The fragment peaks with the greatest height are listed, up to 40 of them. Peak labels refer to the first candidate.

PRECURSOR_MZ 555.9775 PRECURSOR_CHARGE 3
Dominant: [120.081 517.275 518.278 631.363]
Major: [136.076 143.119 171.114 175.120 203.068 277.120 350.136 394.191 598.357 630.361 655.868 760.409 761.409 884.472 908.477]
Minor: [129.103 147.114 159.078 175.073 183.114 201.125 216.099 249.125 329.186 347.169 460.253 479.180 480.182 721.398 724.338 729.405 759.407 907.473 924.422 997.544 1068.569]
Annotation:
y1-H2O: 129.103
a2: 143.119
y1: 147.114
b2: 171.114
b6: 598.357
b16 2+: 760.409
y11: 1068.569
Assignment: AVTNIVAGGANAVLMHK
ID confidence: 0.55
Alternatives: none in contention
Neutral mass: 1664.911 Da

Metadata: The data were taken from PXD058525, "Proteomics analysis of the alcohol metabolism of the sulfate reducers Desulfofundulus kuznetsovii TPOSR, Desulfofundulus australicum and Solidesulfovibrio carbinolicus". The sample: material: cells; genotype: wild type; treatment: electron donor: methanol; dose: 20 mM; medium: sulfate basal medium with cobalt and vitamin B12; time: mid-exponential phase. The enzyme used for digestion was trypsin. Instrument: Orbitrap Exploris 480; fragmentation: HCD.